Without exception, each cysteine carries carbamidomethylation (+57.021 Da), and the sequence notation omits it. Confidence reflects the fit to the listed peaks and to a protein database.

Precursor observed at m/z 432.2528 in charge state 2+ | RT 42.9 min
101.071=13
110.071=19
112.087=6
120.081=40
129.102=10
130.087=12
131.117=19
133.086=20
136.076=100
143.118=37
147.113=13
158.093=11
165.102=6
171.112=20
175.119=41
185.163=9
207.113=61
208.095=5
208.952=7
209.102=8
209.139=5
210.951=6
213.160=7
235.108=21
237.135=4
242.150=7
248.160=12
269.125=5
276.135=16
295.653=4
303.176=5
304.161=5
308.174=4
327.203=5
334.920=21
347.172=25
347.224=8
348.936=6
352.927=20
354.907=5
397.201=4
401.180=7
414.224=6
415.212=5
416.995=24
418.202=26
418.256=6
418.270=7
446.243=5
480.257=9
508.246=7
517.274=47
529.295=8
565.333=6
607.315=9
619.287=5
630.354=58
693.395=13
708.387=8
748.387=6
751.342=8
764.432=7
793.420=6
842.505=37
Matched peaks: {"147.113": "y1 +K", "248.160": "y2 +T", "347.224": "y3 +V", "418.270": "y4 +A", "693.395": "y6 +FQ", "764.432": "y7 +A", "171.112": "b2 +VA", "446.243": "b4 +FQ", "517.274": "b5 +A", "129.102": "y1-H2O", "130.087": "y1-NH3", "529.295": "y5-NH3", "143.118": "a2", "347.172": "internal-AFQ", "101.071": "imm. Q", "120.081": "imm. F"}
Putative peptide: VAFQAVTK - near certain
Molecular formula: C40H66N10O11 | Bond coverage: 6 of 7 | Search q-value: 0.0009 | Source protein: Large ribosomal subunit protein bL20 (rplT, Q84BL4) | Residues: 34-41 | Organism: Vibrio anguillarum | Neutral mass: 862.491 Da | Stretches of unproven order: F3-Q4

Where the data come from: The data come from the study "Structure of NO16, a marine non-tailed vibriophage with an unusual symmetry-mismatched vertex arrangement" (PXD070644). Species listed for the study: Vibrio anguillarum and Elsinorevirus NO16. The study solves the cryo-EM structure of the non-tailed marine vibriophage NO16 and uses proteomics to identify the proteins in the virion. One run is the whole purified virion preparation. The other is a 60 kDa SDS-PAGE band excised to identify contaminants of the purification. The sample: strain: NO16; material: purified virions; extract: S-Trap trypsin digestion; genome: MH730557. The digestion used trypsin. Measured on Orbitrap Exploris 240 (HCD).